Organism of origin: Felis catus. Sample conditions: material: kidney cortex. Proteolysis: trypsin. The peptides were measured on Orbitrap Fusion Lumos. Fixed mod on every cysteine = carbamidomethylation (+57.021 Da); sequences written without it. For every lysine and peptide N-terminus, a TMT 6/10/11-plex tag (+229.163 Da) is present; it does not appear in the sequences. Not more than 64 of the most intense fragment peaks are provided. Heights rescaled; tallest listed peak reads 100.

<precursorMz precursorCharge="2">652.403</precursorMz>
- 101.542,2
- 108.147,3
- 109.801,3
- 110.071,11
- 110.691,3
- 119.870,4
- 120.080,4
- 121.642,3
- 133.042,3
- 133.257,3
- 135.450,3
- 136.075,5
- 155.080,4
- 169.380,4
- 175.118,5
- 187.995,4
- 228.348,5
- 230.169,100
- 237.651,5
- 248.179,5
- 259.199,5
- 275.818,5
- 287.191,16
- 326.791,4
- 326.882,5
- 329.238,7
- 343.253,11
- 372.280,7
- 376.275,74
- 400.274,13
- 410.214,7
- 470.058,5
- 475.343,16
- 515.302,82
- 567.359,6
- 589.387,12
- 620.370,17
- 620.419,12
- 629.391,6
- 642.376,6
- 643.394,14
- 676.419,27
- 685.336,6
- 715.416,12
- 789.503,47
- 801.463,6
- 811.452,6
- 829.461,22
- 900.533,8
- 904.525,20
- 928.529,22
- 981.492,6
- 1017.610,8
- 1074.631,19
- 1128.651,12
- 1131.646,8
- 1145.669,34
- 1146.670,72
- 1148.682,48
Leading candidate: GLDISNVK
ID confidence: 0.99
Mods: only the fixed ones
Formula: C52[13C]8H104N12[15N]2O17
Backbone bonds with an ion: 7 of 7
Measured neutral mass: 1302.791 Da
Order not shown by the fragments: none
Peak assignments: 230.169: cleaved tag; 515.302: b3; 376.275: y1; 789.503: y5; 676.419: y4; 829.461: b6; 928.529: b7; 904.525: y6; 475.343: y2; 287.191: b1; 643.394: p-H2O^2; 400.274: b2; 715.416: b5; 589.387: y3; 1017.610: y7; 900.533: a7; 372.280: a2; 801.463: a6; 811.452: b6-H2O; 259.199: a1